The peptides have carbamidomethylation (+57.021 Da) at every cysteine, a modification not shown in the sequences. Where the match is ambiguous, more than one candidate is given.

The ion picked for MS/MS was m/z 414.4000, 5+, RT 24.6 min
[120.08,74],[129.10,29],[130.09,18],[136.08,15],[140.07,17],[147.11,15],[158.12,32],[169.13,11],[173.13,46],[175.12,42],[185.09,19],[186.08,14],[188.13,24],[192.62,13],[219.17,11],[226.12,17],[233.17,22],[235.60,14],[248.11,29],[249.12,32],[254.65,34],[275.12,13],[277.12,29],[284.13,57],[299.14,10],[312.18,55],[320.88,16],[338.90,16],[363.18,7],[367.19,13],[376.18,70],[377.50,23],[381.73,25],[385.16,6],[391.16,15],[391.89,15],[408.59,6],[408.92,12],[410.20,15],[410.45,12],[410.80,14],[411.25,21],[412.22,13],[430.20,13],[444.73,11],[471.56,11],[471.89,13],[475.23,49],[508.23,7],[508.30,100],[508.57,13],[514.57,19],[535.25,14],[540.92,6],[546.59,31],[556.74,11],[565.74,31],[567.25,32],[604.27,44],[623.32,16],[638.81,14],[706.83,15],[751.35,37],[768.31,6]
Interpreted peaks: y1 +R 175.12, y2 +H 312.18, y3 +V 411.25, y4 +P 508.30, y4++ 254.65, y5 +D 623.32, y7++ +HQ 444.73, y11++ 706.83, y11+++ 471.56, y12+++ +Q(deam) 514.57, y6-H2O++ 367.19, b3-H2O 299.14, b4-H2O 412.22, parent-H2O^5 410.80, Imm-Y 136.08, y11+++ isotope 471.89
Leading candidate: QTSIPQ(deam)HHSYHQDPVHR, 0.85 or QTSIPQHHSYHQDPVHR selected as M+1, 0.05
Modified residues: deamidation on Q6
Calculated mass: 2066.9671 Da
Precursor mass error: -1.7 ppm
Matched intensity: 27%
Source protein: Proline-rich protein 14 (PRR14, Q9BWN1)
Organism: Homo sapiens
Measured neutral mass: 2066.964 Da
Residues the ladder does not order: Q1-P5, H7-Y10, H11-Q12

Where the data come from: The sample was prepared from Homo sapiens. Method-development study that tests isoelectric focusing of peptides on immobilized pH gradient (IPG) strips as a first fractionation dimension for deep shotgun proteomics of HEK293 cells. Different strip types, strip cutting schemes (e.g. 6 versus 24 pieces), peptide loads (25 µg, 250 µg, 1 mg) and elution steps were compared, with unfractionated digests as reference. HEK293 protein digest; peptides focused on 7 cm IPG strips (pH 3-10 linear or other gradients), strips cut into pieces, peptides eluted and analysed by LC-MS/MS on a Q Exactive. Experimental condition: run type: fraction series; strain: HEK293; material: cells; dose: 250 µg peptide; fraction: 06. Proteins were proteolysed with trypsin. For these spectra the fragmentation method was HCD.